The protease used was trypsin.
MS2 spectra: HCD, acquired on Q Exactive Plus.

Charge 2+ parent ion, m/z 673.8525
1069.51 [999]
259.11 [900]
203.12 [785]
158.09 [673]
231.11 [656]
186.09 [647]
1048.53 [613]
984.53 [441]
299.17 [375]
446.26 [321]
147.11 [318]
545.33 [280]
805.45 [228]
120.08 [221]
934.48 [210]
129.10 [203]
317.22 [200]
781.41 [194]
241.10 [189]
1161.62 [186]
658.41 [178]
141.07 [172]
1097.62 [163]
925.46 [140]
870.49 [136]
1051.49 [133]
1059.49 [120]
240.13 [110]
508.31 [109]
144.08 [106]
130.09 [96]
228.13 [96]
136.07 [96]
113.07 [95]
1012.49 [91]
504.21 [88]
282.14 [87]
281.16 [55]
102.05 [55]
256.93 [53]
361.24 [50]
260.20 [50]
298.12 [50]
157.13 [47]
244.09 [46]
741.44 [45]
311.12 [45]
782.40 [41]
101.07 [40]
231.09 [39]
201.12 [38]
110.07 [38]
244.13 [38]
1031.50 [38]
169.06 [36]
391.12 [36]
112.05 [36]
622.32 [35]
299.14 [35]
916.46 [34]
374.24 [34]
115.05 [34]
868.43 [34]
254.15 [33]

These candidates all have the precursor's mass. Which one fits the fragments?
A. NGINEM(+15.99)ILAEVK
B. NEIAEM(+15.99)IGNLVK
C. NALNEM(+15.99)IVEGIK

C, which is NALNEM(+15.99)IVEGIK.

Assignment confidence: 99%
Matched peaks:
ion	m/z
y1	147.11
y2	260.20
y3	317.22
y4	446.26
y5	545.33
y6	658.41
y7	805.45
y8	934.48
y9	1048.53
y10	1161.62
b2	186.09
b3	299.17
y1-H2O	129.10
y1-NH3	130.09
y8-CH4SO	870.49
y9-CH4SO	984.53
y9-NH3	1031.50
b2-NH3	169.06
b3-H2O	281.16
b3-NH3	282.14
a2	158.09
internal LN	228.13
internal NE	244.09
internal NEM(+15.99)	391.12
internal LNEM(+15.99)	504.21
E immonium	102.05